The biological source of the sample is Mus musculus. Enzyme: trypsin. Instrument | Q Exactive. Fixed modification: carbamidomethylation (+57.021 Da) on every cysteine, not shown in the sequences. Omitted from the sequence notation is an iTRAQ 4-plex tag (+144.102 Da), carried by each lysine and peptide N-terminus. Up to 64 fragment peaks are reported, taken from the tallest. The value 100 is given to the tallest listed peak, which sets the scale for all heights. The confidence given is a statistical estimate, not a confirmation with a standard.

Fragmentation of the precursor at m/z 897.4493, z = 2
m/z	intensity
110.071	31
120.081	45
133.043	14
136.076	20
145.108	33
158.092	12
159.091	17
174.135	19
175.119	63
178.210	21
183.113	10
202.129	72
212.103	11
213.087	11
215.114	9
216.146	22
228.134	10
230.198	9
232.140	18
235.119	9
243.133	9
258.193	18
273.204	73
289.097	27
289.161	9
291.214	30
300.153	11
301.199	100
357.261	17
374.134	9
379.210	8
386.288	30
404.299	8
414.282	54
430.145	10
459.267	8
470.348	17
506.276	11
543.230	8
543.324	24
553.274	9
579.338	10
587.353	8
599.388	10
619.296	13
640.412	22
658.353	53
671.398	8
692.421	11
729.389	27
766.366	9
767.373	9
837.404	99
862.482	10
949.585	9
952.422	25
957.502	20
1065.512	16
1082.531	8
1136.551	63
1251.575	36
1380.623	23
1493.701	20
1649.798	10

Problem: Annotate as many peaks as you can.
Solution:
y1	175.12
y2	232.14
y4	459.27
y5	619.30
y6	766.37
y7	837.40
y8	952.42
y9	1065.51
y10	1136.55
y11	1251.58
y12	1380.62
y13	1493.70
b1	202.13
b2	301.20
b3	414.28
b4	543.32
b5	658.35
b6	729.39
b8	957.50
y1-NH3	158.09
y2-NH3	215.11
a1	174.14
a2	273.20
a3	386.29
internal QV	228.13
internal LE	243.13
internal CQ	289.10
internal DAL	300.15
F immonium	120.08
C(cam) immonium	133.04
intact tag	145.11

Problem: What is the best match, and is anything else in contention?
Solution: GVLEDALDAFCQVGR (0.99)